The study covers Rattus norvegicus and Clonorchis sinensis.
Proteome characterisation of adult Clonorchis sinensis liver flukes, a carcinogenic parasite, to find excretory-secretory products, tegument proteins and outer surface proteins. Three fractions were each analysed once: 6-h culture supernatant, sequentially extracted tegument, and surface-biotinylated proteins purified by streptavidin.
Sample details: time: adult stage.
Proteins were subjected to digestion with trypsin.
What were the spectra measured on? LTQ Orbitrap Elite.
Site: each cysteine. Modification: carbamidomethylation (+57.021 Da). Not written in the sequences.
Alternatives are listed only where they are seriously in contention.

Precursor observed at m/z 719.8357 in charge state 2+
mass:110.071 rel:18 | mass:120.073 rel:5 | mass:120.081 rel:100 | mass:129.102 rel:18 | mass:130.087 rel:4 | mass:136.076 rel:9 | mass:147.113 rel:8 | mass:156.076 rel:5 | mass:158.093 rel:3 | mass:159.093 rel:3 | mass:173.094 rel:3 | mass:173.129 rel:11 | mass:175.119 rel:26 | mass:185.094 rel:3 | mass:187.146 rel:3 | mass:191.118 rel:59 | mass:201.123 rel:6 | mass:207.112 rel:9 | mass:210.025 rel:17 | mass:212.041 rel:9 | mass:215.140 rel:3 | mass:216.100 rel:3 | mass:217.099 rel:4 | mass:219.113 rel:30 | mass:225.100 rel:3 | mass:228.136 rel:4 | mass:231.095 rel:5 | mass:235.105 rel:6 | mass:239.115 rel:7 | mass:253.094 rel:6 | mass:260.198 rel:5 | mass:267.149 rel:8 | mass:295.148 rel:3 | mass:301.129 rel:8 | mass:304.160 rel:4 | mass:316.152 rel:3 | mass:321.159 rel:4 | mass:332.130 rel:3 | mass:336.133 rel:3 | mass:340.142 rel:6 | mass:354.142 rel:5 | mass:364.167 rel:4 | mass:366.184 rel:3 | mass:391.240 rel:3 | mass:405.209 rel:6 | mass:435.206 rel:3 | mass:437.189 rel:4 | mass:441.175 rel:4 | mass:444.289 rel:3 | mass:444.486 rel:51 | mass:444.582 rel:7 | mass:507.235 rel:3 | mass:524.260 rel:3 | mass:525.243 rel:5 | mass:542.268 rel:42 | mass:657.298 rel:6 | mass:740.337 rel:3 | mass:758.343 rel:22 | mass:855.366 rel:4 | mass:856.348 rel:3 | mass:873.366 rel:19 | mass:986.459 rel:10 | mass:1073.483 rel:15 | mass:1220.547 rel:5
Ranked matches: {"AFFSIDTDHTER": 0.99}
PTMs: none
Molecular formula: C63H91N17O22
Calculated monoisotopic mass: 1437.6525 Da
Precursor error: +3.0 ppm
Explained intensity: 68%
Bonds covered: 10 of 11
Source protein: Tegument antigen (CLF_103886, G7YAJ7)
Position in protein: 7-18
Protein's organism: Clonorchis sinensis
Measured neutral mass: 1437.657 Da
Peptide ends: one end was not made by the enzyme
Peak annotations:
imm. H: 110.071
imm. F: 120.081
y1-NH3: 158.093
internal SI-CO: 173.129
y1: 175.119
a2: 191.118
internal SI: 201.123
internal FS-CO: 207.112
b2: 219.113
internal DH-CO: 225.100
internal TE: 231.095
internal FS: 235.105
internal HT: 239.115
internal DH: 253.094
y2: 304.160
internal SID: 316.152
internal TDH: 354.142
b3: 366.184
y3: 405.209
b4-H2O: 435.206
y7++: 437.189
y4-H2O: 524.260
y4-NH3: 525.243
y4: 542.268
y5: 657.298
y6-H2O: 740.337
y6: 758.343
y7-H2O: 855.366
y7-NH3: 856.348
y7: 873.366
y8: 986.459
y9: 1073.483
y10: 1220.547